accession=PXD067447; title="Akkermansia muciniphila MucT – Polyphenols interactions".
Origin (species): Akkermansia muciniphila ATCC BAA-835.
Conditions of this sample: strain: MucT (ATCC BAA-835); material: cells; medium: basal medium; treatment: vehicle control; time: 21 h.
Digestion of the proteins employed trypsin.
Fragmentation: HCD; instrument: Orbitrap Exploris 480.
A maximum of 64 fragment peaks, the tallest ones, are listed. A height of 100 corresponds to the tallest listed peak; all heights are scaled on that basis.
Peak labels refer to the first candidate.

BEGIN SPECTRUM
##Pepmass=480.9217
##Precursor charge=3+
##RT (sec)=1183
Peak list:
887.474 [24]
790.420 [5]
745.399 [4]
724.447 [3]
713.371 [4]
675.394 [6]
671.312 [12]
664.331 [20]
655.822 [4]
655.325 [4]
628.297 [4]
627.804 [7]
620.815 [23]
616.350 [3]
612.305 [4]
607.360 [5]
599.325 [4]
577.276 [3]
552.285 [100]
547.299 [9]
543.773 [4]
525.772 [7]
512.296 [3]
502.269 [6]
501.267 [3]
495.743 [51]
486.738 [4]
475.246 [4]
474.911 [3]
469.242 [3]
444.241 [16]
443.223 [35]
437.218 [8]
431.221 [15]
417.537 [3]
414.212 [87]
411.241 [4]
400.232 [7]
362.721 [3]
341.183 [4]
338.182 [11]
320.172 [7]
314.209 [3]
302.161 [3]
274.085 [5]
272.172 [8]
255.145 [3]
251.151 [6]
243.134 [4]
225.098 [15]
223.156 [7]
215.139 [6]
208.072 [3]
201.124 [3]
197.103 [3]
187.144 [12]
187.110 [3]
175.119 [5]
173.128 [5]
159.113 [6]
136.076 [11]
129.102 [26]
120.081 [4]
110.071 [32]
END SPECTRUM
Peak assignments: 175.119 [y1 +R], 272.172 [y2 +P], 616.350 [y5 +STR], 431.221 [y7^2 +MN], 495.743 [y8^2 +E], 552.285 [y9^2 +L], 620.815 [y10^2 +H], 414.212 [y10^3], 664.331 [y11^2 +S], 443.223 [y11^3], 201.124 [b2 +LS], 338.182 [b3 +H], 255.145 [y2-NH3], 512.296 [y4-NH3], 599.325 [y5-NH3], 713.371 [y6-NH3], 486.738 [y8-H2O^2], 543.773 [y9-NH3^2], 612.305 [y10-NH3^2], 655.325 [y11-H2O^2], 655.822 [y11-NH3^2], 320.172 [b3-H2O], 173.128 [a2], 474.911 [prec-H2O^3], 475.246 [prec-NH3^3], 197.103 [int SH-CO], 215.139 [int LE-CO], 223.156 [int HL-CO], 225.098 [int SH], 243.134 [int LE], 251.151 [int HL], 110.071 [immonium H]
Suggested sequence: LSHLEMNSTRPR - 99%
Molecular formula: C59H101N21O19S | Cleavages seen: 8 of 11 | Precursor neutral mass: 1439.743 Da | Termini: one end was not made by the enzyme | Stretches of unproven order: M6-N7, S8-R10